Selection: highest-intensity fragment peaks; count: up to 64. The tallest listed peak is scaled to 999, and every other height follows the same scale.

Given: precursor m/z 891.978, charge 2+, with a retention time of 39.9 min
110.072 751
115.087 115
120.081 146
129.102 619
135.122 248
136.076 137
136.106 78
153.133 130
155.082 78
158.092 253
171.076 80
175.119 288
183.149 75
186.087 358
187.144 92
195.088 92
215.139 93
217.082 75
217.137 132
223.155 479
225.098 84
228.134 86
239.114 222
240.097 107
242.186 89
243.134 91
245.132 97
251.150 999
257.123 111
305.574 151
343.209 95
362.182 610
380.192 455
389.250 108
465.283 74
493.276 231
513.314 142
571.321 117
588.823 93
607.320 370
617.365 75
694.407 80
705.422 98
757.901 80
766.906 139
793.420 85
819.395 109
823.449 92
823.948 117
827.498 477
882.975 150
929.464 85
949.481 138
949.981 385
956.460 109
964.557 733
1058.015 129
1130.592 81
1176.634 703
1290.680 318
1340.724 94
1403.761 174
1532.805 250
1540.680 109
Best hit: HLEINPDHPIVETLR, 99%
Modified residues: none | Chemical formula: C79H127N23O24 | Monoisotopic mass: 1781.9424 Da | Bond coverage: 10 of 14 | Observed mass: 1781.941 Da | Order not fixed by the main ion series: P6-D7, P9-I10, V11-E12, T13-L14
Matched peaks: [(110.072, "H immonium"), (158.092, "y1-NH3"), (175.119, "y1"), (187.144, "internal-TL-CO"), (215.139, "internal-TL"), (223.155, "a2"), (228.134, "internal-IN"), (243.134, "internal-LE"), (251.150, "b2"), (362.182, "b3-H2O"), (380.192, "b3"), (389.250, "y3"), (465.283, "a4"), (493.276, "b4"), (588.823, "y10²⁺"), (607.320, "b5"), (617.365, "y5"), (757.901, "y13-H2O²⁺"), (766.906, "y13²⁺"), (819.395, "b7"), (823.449, "y14²⁺"), (823.948, "y14²⁺ isotope"), (827.498, "y7"), (882.975, "prec-H2O²⁺"), (956.460, "b8"), (964.557, "y8"), (1176.634, "y10"), (1290.680, "y11"), (1403.761, "y12"), (1532.805, "y13")]
Likely interfering peptide: NAADSVSEPSESTGPITVKDDVEAPR, charge 3, m/z 891.10; its peaks: b2 186.087, b3 257.123, y3 343.209, y5 571.321, y8 929.464

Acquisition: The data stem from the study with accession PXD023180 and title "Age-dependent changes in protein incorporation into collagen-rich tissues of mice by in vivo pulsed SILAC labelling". Taxon: Mus musculus. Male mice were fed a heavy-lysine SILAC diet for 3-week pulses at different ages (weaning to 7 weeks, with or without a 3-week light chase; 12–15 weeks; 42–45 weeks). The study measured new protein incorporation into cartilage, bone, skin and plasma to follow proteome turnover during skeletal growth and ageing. Bone/cartilage: DTT/IAA, 4 M GuHCl, trypsin; plasma and cryomilled skin: urea/SDS extraction, methanol/chloroform precipitation, trypsin; C18 SPE. Nano-LC (50 cm EASY-Spray, 60 min gradient) on Orbitrap Fusion Lumos or Q Exactive HF. Conditions of this sample: treatment: pulsed SILAC heavy lysine diet. Digestion enzyme: trypsin. The peptide ions were fragmented by HCD.